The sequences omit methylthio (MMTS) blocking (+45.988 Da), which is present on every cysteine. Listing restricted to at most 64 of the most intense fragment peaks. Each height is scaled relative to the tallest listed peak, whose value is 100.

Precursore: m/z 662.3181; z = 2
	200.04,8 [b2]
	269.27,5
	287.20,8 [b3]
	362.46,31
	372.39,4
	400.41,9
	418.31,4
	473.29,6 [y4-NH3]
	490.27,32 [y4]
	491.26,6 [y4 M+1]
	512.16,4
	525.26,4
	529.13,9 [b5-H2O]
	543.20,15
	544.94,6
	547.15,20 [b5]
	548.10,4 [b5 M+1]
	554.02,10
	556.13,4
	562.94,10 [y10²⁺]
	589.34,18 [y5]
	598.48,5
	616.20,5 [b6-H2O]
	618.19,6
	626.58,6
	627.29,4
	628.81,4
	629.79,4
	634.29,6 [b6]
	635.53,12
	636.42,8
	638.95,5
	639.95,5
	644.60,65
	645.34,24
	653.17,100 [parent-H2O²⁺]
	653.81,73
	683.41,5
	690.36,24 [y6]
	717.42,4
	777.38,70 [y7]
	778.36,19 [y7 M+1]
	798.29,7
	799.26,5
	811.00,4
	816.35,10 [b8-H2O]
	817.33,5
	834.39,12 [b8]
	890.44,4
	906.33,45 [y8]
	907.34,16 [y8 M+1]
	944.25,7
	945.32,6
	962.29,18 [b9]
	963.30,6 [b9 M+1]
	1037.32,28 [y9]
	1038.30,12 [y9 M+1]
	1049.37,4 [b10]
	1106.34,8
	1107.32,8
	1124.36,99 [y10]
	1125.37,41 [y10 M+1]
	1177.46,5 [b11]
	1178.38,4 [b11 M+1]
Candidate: AQSMESTVQSQK (90%)
Modifications: none
Chemical formula: C52H90N16O22S
Precursor error: +6.1 ppm
Share of listed intensity explained: 63%
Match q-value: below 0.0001
From protein: Titin (BEMITA_LOCUS10441, A0A9P0CAV9)
Taxon: Bemisia tabaci
Precursor neutral mass: 1322.622 Da
Residues the ladder does not order: A1-Q2

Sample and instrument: The sample is from Bemisia tabaci. Whole-body proteomes of nine laboratory-reared whitefly populations from two cryptic species (MEAM1 and MED) differing in their ability to transmit Tomato yellow leaf curl virus were compared. The aim was to find insect and bacterial symbiont proteins associated with efficient virus transmission, with three biological and three technical replicates per population. Recorded for this sample: material: whole adult insects; medium: cotton seedlings. Protease for the digest: trypsin. Spectrometer: LTQ Orbitrap Velos. Low-resolution MS/MS; allow 0.5 m/z on fragment masses.